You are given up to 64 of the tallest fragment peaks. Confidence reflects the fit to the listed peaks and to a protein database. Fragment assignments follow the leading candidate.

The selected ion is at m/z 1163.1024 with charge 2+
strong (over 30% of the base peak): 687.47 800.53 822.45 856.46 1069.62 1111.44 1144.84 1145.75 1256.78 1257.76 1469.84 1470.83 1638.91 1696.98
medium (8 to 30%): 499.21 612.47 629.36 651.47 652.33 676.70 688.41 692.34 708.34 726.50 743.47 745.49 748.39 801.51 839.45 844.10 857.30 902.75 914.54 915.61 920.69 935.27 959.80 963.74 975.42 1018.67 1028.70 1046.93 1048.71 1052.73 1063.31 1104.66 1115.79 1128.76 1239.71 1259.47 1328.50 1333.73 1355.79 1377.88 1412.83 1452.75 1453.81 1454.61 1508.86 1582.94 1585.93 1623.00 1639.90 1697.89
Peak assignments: 1469.84 = y_13, 1470.83 = y_13 13C, 687.47 = y_6, 1256.78 = y_11, 856.46 = b_8, 1638.91 = b_15, 1069.62 = b_10, 800.53 = y_7, 1696.98 = y_15, 1257.76 = y_11 13C, 839.45 = b_8-NH3, 1355.79 = y_12, 1028.70 = y_9, 688.41 = y_6 13C, 1063.31 = y_19 2+, 1239.71 = y_11-NH3, 629.36 = b_6, 1582.94 = y_14, 1452.75 = y_13-NH3, 1639.90 = b_15 13C, 914.54 = y_8, 726.50 = b_7-NH3, 612.47 = y_5-H2O or b_6-NH3, 1453.81 = y_13-NH3 13C, 743.47 = b_7, 1697.89 = y_15 13C, 857.30 = b_8 13C, 1508.86 = b_14-NH3, 499.21 = b_5-NH3, 801.51 = y_7 13C
Putative peptide: SLNSNININVNNNNIGQQQVK
Conf.: 99%
Modified residues: none | Molecular formula: C95H161N33O35 | Precursor mass error: +3.0 ppm | Bonds covered: 10 of 20 | Species: Saccharomyces cerevisiae | Order not fixed by the main ion series: S1-L2, N3-I6, G16-K21

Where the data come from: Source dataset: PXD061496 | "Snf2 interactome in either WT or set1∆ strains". Species of origin: Saccharomyces cerevisiae. The study asks whether the histone H3K4 methyltransferase complex SET1C/COMPASS interacts with and methylates the SWI/SNF remodeler subunit Snf2 in vivo. GFP-tagged Snf2 was affinity-purified with GFP nanobodies from wild-type and set1 deletion yeast strains (three biological replicates each, plus untagged controls), and co-purifying proteins and modifications were identified by LC-MS/MS. Conditions of this sample: material: Snf2-GFP affinity purification; extract: GFP nanobody pull-down, in-gel trypsin digest. The digestion used trypsin. Which instrument? Orbitrap Fusion. Fragment m/z values are accurate only to about 0.5.